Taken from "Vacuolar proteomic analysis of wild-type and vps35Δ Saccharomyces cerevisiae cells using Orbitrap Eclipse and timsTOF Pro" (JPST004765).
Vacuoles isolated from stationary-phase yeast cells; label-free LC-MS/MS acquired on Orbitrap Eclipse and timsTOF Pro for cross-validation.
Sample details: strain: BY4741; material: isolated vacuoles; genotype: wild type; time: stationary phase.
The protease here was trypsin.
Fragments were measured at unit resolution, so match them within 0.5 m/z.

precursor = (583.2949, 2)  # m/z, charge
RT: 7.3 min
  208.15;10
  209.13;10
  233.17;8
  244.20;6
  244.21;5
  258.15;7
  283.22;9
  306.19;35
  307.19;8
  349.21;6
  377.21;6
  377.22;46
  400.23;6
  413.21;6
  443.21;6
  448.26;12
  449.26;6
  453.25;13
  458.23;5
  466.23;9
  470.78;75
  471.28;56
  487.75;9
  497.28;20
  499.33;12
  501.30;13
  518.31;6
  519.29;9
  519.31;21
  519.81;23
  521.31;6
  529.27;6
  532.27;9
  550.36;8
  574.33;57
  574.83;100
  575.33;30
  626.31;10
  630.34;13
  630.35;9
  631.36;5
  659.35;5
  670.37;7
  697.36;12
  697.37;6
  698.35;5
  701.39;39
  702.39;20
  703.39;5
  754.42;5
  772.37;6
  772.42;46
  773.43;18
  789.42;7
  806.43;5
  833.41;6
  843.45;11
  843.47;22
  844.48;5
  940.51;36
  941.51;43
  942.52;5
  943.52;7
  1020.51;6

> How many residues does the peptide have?
12 residues in total.

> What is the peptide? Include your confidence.
QPPAAAEGEAPK, 0.99

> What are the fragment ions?
208.15 = b2-H2O, 209.13 = b2-NH3, 244.20 = y2, 306.19 = b3-NH3, 377.22 = b4-NH3, 448.26 = b5-NH3, 470.78 = y10^2, 501.30 = y5, 518.31 = b6-H2O, 519.29 = b6-NH3 or y11^2, 574.33 = precursor-H2O^2, 630.34 = y6, 701.39 = y7, 702.39 = y7 13C, 754.42 = y8-H2O, 772.42 = y8, 773.43 = y8 13C, 833.41 = b9-H2O, 843.47 = y9, 844.48 = y9 13C, 940.51 = y10, 1020.51 = y11-NH3

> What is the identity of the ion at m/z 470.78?
You are looking at y10^2 at m/z 470.78, which corresponds to the last 10 residues (PAAAEGEAPK), charge 2+.

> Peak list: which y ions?
y2, y5, y6, y7, y8, y9 and y10.